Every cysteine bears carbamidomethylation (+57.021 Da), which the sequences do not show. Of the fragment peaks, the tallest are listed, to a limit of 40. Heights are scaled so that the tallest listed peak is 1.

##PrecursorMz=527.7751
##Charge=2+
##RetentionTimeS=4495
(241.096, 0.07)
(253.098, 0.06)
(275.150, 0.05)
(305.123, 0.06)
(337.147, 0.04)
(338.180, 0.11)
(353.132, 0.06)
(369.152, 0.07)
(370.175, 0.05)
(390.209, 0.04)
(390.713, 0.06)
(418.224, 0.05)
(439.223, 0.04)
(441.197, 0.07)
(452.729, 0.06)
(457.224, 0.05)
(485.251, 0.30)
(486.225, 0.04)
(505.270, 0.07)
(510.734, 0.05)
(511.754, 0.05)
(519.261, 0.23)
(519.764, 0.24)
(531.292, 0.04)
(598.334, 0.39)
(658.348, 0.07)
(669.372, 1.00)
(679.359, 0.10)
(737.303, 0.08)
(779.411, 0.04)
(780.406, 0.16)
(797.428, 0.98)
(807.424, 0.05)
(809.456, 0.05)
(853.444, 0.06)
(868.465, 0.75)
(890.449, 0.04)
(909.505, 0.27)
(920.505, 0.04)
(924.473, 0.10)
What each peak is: 338.180 -> y2, 485.251 -> y3, 598.334 -> y4, 669.372 -> y5, 797.428 -> y6, 868.465 -> y7, 457.224 -> b4, 780.406 -> y6-17, 369.152 -> b3-17, 519.261 -> parent-17(2+), 519.764 -> parent-17(2+) iso1
Plausible peptides: {"WAQAIFYR": "99%"}
Mods: none; Error: -3.7 ppm; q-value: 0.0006; Measured neutral mass: 1053.536 Da; Order not fixed by the main ion series: Y7-R8

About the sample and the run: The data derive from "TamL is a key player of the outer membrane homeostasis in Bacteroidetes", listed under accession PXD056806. Source organism: Flavobacterium johnsoniae. Recorded for this sample: medium: CYE medium. Enzyme: trypsin. The data come from timsTOF Pro.